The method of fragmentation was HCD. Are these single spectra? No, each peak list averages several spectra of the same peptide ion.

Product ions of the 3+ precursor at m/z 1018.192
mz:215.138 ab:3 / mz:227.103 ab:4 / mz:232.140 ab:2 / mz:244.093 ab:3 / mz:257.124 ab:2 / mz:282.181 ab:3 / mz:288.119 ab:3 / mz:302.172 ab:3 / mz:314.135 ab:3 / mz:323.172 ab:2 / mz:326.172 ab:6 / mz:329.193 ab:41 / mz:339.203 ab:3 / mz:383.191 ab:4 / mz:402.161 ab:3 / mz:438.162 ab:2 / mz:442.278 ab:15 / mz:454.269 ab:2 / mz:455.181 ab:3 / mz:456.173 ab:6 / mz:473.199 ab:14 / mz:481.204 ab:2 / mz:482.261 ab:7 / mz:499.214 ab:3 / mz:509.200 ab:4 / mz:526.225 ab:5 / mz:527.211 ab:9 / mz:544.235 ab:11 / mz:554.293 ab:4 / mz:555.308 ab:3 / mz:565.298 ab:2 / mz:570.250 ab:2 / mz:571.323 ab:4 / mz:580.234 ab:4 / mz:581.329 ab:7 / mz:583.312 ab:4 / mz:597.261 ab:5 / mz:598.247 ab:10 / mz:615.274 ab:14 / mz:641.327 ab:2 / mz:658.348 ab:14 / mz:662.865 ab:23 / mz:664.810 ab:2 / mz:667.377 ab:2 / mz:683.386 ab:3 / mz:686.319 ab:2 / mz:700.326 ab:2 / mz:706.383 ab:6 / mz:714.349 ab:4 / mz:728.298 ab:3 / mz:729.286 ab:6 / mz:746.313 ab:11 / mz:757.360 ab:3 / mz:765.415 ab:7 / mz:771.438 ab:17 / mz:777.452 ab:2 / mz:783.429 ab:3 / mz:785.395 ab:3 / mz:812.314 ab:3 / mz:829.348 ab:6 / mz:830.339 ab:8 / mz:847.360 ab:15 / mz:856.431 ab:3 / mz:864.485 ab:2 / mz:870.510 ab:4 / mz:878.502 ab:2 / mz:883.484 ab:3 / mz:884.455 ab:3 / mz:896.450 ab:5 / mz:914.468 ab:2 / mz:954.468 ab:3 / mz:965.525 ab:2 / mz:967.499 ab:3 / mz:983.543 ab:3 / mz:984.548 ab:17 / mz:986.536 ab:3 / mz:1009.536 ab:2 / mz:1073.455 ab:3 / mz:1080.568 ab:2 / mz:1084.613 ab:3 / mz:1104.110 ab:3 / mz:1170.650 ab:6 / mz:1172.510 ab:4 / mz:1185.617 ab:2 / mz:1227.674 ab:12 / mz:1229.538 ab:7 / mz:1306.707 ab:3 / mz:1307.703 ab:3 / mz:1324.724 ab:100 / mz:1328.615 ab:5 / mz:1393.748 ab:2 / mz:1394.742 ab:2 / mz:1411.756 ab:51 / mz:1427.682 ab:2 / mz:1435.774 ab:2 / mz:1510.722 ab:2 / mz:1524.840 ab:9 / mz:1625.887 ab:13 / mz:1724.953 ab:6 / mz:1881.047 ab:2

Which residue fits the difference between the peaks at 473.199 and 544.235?
Taking the difference yields 71.036, in agreement with alanine (A), residue mass 71.037.

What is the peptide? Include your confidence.
1. SAENAAAMTPEVGVVTLSPGSVNVLSELPGR: confident, 99%

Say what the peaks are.
TL internal at 215.138 | PE internal at 227.103 | y2 at 232.140 | EN internal at 244.093 | NAA internal at 257.124 | b3 at 288.119 | TLS internal at 302.172 | PEV internal at 326.172 | y3 at 329.193 | PEVG internal at 383.191 | b4 at 402.161 | y4 at 442.278 | b5-NH3 at 456.173 | b5 at 473.199 | PEVGV internal at 482.261 | b6-H2O at 526.225 | b6-NH3 at 527.211 | b6 at 544.235 | y5-NH3 at 554.293 | y5 at 571.323 | PEVGVV internal at 581.329 | b7-H2O at 597.261 | b7-NH3 at 598.247 | b7 at 615.274 | y6-NH3 at 641.327 | y6 at 658.348 | y13++ at 662.865 | y14++ at 706.383 | b8-H2O at 728.298 | b8-NH3 at 729.286 | b8 at 746.313 | y7 at 771.438 | b9-H2O at 829.348 | b9-NH3 at 830.339 | b9 at 847.360 | y8 at 870.510 | y9 at 984.548 | b11 at 1073.455 | y11 at 1170.650 | y12 at 1227.674 | b13 at 1229.538 | y13-H2O at 1306.707 | y13-NH3 at 1307.703 | y13 at 1324.724 | b14 at 1328.615 | y14-H2O at 1393.748 | y14-H2O isotope at 1394.742 | y14 at 1411.756 | b15 at 1427.682 | b16-H2O at 1510.722 | y15 at 1524.840 | y16 at 1625.887 | y17 at 1724.953 | y19 at 1881.047

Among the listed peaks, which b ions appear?
b3, b4, b5, b6, b7, b8, b9, b11, b13, b14 and b15.